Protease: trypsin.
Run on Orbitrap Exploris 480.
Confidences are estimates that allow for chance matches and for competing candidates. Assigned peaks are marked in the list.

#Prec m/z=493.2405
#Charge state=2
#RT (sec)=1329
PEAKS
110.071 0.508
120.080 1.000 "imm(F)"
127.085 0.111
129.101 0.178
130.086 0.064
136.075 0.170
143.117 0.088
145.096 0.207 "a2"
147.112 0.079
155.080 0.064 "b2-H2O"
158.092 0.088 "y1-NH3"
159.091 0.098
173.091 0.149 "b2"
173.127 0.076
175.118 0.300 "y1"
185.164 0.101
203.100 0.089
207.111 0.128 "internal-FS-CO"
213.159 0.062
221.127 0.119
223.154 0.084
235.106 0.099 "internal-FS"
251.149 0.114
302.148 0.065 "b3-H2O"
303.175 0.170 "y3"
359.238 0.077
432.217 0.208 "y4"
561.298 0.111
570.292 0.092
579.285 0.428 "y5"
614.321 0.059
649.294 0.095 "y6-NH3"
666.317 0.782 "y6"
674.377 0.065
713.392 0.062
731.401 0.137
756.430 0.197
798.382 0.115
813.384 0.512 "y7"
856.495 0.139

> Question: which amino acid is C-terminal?
It is arginine (R).

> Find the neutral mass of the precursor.
Subtract 1.00728 from the m/z and multiply the result by 2: 984.466 Da.

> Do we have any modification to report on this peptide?
No modification to report.

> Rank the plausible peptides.
ATFSFEAGR
Chance of being right: 99%

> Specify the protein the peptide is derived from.
Docking protein 2 (Dok2, O70469), residues 209 to 217.